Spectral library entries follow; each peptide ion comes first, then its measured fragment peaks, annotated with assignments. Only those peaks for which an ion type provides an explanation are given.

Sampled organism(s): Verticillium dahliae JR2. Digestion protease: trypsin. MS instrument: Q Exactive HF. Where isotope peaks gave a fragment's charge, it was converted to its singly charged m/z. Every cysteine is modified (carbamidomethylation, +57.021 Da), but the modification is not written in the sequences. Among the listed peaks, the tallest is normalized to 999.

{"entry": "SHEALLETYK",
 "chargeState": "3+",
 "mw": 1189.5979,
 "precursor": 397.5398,
 "moz": [84.045,84.081,86.097,102.055,110.072,129.102,130.087,136.076,147.113,225.099,310.176,354.141,411.224,425.178,510.267,522.257,538.263,540.267,653.348],
 "rel": [118,161,999,124,238,283,136,342,276,229,112,194,111,399,63,185,241,135,65],
 "label": ["imm(E-H2O)","imm(K-NH3)","imm(L/I)","imm(E)","imm(H)","y1-H2O","y1-NH3","imm(Y)","y1","b2","y2","b3","y3","b4","a5","y4-H2O","b5","y4","y5"]}
Confidence: 99%

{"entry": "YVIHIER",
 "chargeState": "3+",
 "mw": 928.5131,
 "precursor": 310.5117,
 "moz": [72.081,86.097,110.072,136.076,175.119,185.165,213.159,223.156,235.144,251.150,304.161,350.217,417.245,554.304,667.387],
 "rel": [125,217,224,999,124,198,24,69,118,124,89,10,317,867,111],
 "label": ["imm(V)","imm(L/I)","imm(H)","imm(Y)","y1","int. VI-CO","int. VI","int. IH-CO","a2","int. IH","y2","int. VIH","y3","y4","y5"]}
Confidence: 99%

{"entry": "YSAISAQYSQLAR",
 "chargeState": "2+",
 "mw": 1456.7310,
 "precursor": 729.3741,
 "moz": [101.071,131.081,136.076,157.134,159.077,175.119,183.112,185.128,201.124,223.108,233.092,246.155,251.102,254.149,272.160,287.134,304.129,322.140,359.238,407.228,435.221,487.296,522.246,574.331,737.395,847.444,848.419,865.450,936.490,1005.501,1023.522,1136.602,1207.647,1294.665],
 "rel": [21,12,235,117,43,118,10,37,46,93,420,55,122,25,64,14,666,240,39,107,24,31,10,146,261,10,40,269,329,72,999,162,129,51],
 "label": ["imm(Q)","int. SA-CO","imm(Y)","int. AI-CO","int. SA","y1","int. IS-H2O","int. AI","int. IS","a2","b2-H2O","y2","b2","int. SAI-H2O","int. SAI","int. SAQ","b3-H2O","b3","y3","a4","b4","y4","b5","y5","y6","y7-H2O","y7-NH3","y7","y8","y9-H2O","y9","y10","y11","y12"]}
Confidence: 99%

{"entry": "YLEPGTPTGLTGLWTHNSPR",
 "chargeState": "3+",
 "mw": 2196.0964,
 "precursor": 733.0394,
 "moz": [155.082,159.076,159.092,171.113,175.119,181.097,197.128,199.107,215.139,238.119,243.134,249.160,256.129,272.172,277.155,356.179,359.206,369.216,406.198,473.247,534.271,584.798,610.309,759.904,810.421,810.901,847.936,897.443,898.431,1010.514,1067.539,1168.588,1281.662,1338.689,1439.740,1536.793,1619.835,1637.843,1676.844,1773.900,1791.915,1902.939],
 "rel": [96,50,26,63,47,31,35,35,41,67,42,776,169,58,441,18,54,48,69,114,20,63,151,48,64,72,42,273,63,51,226,284,42,264,146,999,104,79,22,282,665,64],
 "label": ["int. PG","int. GT","imm(W)","int. GL","y1","int. TP-H2O","int. LT-H2O","int. TP","int. LT","int. PGT-H2O","int. LE","a2","int. PGT","y2","b2","y6++","y3","int. PTGL","b3","y4","y9++","y10++","y5","y14-H2O++","y15-H2O++","y15-NH3++","y16++","y7","b9-H2O","y8","y9","y10","y11","y12","y13","y14","y15-H2O","y15","y16-H2O","y17-H2O","y17","y18-H2O"]}
Confidence: 99%